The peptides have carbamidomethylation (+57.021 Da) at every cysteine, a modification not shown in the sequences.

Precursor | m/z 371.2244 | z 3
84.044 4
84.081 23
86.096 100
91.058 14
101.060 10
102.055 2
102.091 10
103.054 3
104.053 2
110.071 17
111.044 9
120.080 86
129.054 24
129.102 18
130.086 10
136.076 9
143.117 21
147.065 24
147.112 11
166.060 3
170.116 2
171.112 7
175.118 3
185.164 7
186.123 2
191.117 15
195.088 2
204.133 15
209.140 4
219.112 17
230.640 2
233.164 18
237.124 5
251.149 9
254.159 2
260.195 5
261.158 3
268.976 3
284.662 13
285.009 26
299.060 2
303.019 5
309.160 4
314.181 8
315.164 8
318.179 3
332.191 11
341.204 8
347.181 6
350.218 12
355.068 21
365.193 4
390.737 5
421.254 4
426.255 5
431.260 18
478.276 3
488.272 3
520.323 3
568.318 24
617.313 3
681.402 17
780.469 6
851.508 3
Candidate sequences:
1. LFAVIHVQGK [99%]
Modified residues: none | Formula: C53H86N14O12 | Calculated monoisotopic mass: 1110.6550 Da | Intensity explained: 71% | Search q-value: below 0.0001 | Organism: Mytilus edulis | Neutral mass: 1110.651 Da | Order not fixed by the main ion series: L1-F2
Peak annotations: 86.096 [L/I immonium], 120.080 [F immonium], 568.318 [y5], 84.081 [K-NH3 immonium], 143.117 [int AV-CO], 129.102 [y1-H2O], 431.260 [b4], 233.164 [a2], 110.071 [H immonium], 219.112 [int FA], 681.402 [b6], 191.117 [int FA-CO], 204.133 [y2], 284.662 [y5^2], 350.218 [int VIH], 147.112 [y1], 332.191 [b3], 130.086 [y1-NH3], 251.149 [int IH], 341.204 [b6^2], 314.181 [b3-H2O], 315.164 [y3-NH3], 171.112 [int AV], 780.469 [b7], 426.255 [y8^2], 390.737 [b7^2], 421.254 [int AVIH], 84.044 [Q-NH3 immonium], 365.193 [int HVQ], 261.158 [b2], 851.508 [y8], 478.276 [int IHVQ], 318.179 [int FAV], 186.123 [y2-H2O]

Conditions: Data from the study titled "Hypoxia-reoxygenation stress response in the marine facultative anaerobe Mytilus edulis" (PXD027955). Sampled organism(s): Mytilus edulis. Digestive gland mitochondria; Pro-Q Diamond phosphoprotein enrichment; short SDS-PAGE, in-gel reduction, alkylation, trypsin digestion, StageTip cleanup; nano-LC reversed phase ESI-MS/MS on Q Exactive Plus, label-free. Experimental condition: material: digestive gland mitochondria; extract: phosphoprotein enrichment; treatment: hypoxia-reoxygenation (10 min anoxia, 15 min reoxygenation). Protein digestion was performed with trypsin.